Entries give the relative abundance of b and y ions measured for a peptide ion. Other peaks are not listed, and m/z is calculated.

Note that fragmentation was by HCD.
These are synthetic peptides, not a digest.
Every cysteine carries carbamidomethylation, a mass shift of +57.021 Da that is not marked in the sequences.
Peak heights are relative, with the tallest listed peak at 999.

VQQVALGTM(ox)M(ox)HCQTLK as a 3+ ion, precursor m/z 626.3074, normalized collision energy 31
147.113 / 196 = y1
228.134 / 999 = b2
245.155 / 23 = y4^2
260.197 / 102 = y2
356.193 / 408 = b3
361.245 / 82 = y3
455.261 / 50 = b4
489.303 / 41 = y4
540.735 / 37 = y8^2
591.259 / 77 = y9^2
619.770 / 488 = y10^2
649.334 / 144 = y5
676.312 / 337 = y11^2
711.831 / 616 = y12^2
761.365 / 372 = y13^2
786.393 / 107 = y6
825.394 / 298 = y14^2
933.428 / 58 = y7
1080.464 / 33 = y8
1238.533 / 127 = y10
1351.617 / 32 = y11
1422.654 / 53 = y12

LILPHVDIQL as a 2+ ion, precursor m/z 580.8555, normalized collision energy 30
132.102 / 286 = y1
227.175 / 999 = b2
260.160 / 136 = y2
340.259 / 99 = b3
373.245 / 14 = y3
394.737 / 81 = b7^2
451.279 / 59 = b8^2
515.308 / 63 = b9^2
574.371 / 50 = b5
673.440 / 104 = b6
724.399 / 160 = y6
788.466 / 458 = b7
821.452 / 474 = y7
901.551 / 680 = b8
934.536 / 684 = y8
1029.609 / 357 = b9
1047.620 / 69 = y9

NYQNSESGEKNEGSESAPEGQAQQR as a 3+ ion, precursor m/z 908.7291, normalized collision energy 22
175.119 / 35 = y1
278.114 / 62 = b2
406.172 / 64 = b3
457.228 / 399 = y8^2
492.746 / 76 = y9^2
502.273 / 39 = y4
687.353 / 96 = y6
827.335 / 52 = b15^2
870.851 / 107 = b16^2
906.369 / 225 = b17^2
913.449 / 999 = y8
984.486 / 68 = y9
994.949 / 78 = y19^2
1071.518 / 66 = y10
1102.986 / 70 = y21^2
1160.008 / 78 = y22^2
1224.037 / 98 = y23^2
1811.731 / 43 = b17